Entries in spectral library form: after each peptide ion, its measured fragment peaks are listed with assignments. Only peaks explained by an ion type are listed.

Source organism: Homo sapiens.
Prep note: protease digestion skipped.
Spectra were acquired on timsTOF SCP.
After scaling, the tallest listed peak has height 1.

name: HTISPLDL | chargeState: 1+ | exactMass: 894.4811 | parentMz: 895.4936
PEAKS
326.173; 0.14 = internal-PLD
352.201; 0.11 = b3
421.221; 0.20 = b4-H2O
439.230; 1.00 = b4
457.267; 0.37 = y4
518.265; 0.07 = b5-H2O
526.294; 0.10 = y5-H2O
536.285; 0.06 = b5
544.292; 0.10 = y5
657.381; 0.11 = y6
Assignment confidence: 0.99

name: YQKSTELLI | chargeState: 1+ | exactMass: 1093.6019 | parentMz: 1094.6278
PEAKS
292.131; 0.31 = b2
420.225; 0.16 = b3
431.219; 0.15 = internal-STEL
446.231; 0.10 = internal-KSTE
489.255; 0.12 = b4-H2O
507.256; 0.40 = b4
590.288; 0.36 = b5-H2O
719.336; 0.16 = b6-H2O
737.350; 0.73 = b6
786.463; 0.09 = y7-NH3
803.490; 0.64 = y7
822.437; 0.22 = a7
832.423; 0.09 = b7-H2O
833.407; 0.18 = b7-NH3
850.436; 1.00 = b7
945.513; 0.10 = b8-H2O
963.523; 0.61 = b8
Assignment confidence: 0.99

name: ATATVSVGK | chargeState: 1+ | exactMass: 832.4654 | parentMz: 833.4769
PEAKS
303.203; 0.13 = y3
327.173; 0.35 = b4-H2O
345.177; 0.15 = b4
390.238; 0.72 = y4
426.237; 0.38 = b5-H2O
444.247; 0.24 = b5
489.306; 0.57 = y5
513.268; 1.00 = b6-H2O
531.279; 0.24 = b6
590.349; 0.45 = y6
612.337; 0.31 = b7-H2O
630.345; 0.14 = b7
661.392; 0.10 = y7
669.357; 0.08 = b8-H2O
687.370; 0.19 = b8
762.429; 0.09 = y8
815.458; 0.24 = prec-H2O
Assignment confidence: 0.99

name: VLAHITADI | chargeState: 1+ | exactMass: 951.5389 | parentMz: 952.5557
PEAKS
223.157; 0.07 = internal-HI-CO
251.153; 0.09 = internal-HI
318.165; 0.07 = y3
322.193; 0.13 = internal-LAH
393.266; 0.42 = a4
419.215; 0.11 = y4
421.260; 0.94 = b4
435.273; 0.06 = internal-LAHI
506.351; 0.43 = a5
534.342; 1.00 = b5
607.394; 0.17 = a6
617.376; 0.44 = b6-H2O
635.390; 0.27 = b6
669.357; 0.56 = y6
688.420; 0.06 = b7-H2O
706.428; 0.52 = b7
722.392; 0.21 = y7-H2O
740.396; 0.10 = y7
803.441; 0.09 = b8-H2O
821.454; 0.49 = b8
934.540; 0.08 = prec-H2O
Assignment confidence: 0.99

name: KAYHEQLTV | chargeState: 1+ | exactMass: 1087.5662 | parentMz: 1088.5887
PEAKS
301.132; 0.09 = internal-YH
372.168; 0.04 = internal-AYH
395.171; 0.05 = internal-HEQ
430.171; 0.05 = internal-YHE
442.265; 0.05 = y4-H2O
472.269; 0.18 = a4
482.258; 0.05 = b4-H2O
500.264; 0.53 = b4
508.251; 0.08 = internal-HEQL
558.229; 0.11 = internal-YHEQ
601.314; 0.08 = a5
629.301; 0.64 = b5
708.379; 0.07 = y6-H2O
726.381; 0.33 = y6
729.366; 0.11 = a6
739.351; 0.15 = b6-H2O
757.364; 0.68 = b6
852.441; 0.05 = b7-H2O
853.426; 0.18 = b7-NH3
870.449; 1.00 = b7
889.447; 0.18 = y7
943.497; 0.12 = a8
953.498; 0.12 = b8-H2O
960.488; 0.06 = y8
971.501; 0.49 = b8
1070.576; 0.13 = prec-H2O
Assignment confidence: 0.99